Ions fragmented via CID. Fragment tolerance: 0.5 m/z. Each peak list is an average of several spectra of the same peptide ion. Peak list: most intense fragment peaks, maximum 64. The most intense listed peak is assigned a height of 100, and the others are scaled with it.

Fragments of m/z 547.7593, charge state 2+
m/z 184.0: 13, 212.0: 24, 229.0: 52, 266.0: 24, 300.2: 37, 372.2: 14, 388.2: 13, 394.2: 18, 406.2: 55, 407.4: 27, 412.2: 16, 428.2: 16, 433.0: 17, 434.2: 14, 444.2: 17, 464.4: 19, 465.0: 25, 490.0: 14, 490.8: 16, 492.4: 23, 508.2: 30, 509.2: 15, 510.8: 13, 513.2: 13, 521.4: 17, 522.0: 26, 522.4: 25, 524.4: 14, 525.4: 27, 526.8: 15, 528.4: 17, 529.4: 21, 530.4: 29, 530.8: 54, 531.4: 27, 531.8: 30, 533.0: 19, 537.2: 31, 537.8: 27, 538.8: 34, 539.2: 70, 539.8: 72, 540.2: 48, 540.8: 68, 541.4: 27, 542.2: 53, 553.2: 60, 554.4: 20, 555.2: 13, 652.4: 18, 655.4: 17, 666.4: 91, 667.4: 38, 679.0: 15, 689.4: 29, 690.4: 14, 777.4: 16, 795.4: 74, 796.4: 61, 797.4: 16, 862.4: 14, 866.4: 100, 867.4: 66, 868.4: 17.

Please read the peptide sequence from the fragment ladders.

The neutral mass is 1093.504 Da for the 2+ precursor at m/z 547.7593.

From the C-terminus, the y series, with water plus one proton (19.018) as its origin:
y? 406.2: +387.2 = an unresolved gap
y? 553.2: +147.0 = F
y? 666.4: +113.2 = L/I
y? 795.4: +129.0 = E
y? 866.4: +71.0 = A
Difference between MH+ and the last y ion: 228.1 = perhaps D + L/I, or E + V, or M + P, or N + N (order unknown)

The b-ion series, read from the N-terminus, with a start of 1.007 (one proton):
b2 229.0: +228.0 = perhaps D + L/I, or E + V, or M + P, or N + N (order unknown)
b3 300.2: +71.2 = A
b5 542.2: +242.0 = perhaps E + L/I, or K/Q + N (order unknown)
b6 689.4: +147.2 = F
Taking water and the last b ion from MH+ leaves 387.1 = an unresolved gap

Together the steps give [228.0]AELF[387.2], with each open stretch written as its mass. L stands for leucine or isoleucine, which have the same mass.

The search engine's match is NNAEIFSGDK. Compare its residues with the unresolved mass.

228.0: NN, 228.086 by calculation
387.2: SGDK, 387.175 by calculation
Whole peptide: calculated 1093.504 Da, measured 1093.504.

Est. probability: 0.99
What each peak is: {"406.2": "y_4", "553.2": "y_5", "666.4": "y_6", "795.4": "y_7", "866.4": "y_8", "490.8": "y_9 2+", "229.0": "b_2", "300.2": "b_3", "542.2": "b_5", "689.4": "b_6", "388.2": "y_4-H2O", "777.4": "y_7-H2O", "212.0": "b_2-NH3", "412.2": "b_4-NH3", "539.2": "parent-H2O 2+", "667.4": "y_6 iso1", "690.4": "b_6 iso1", "867.4": "y_8 iso1"}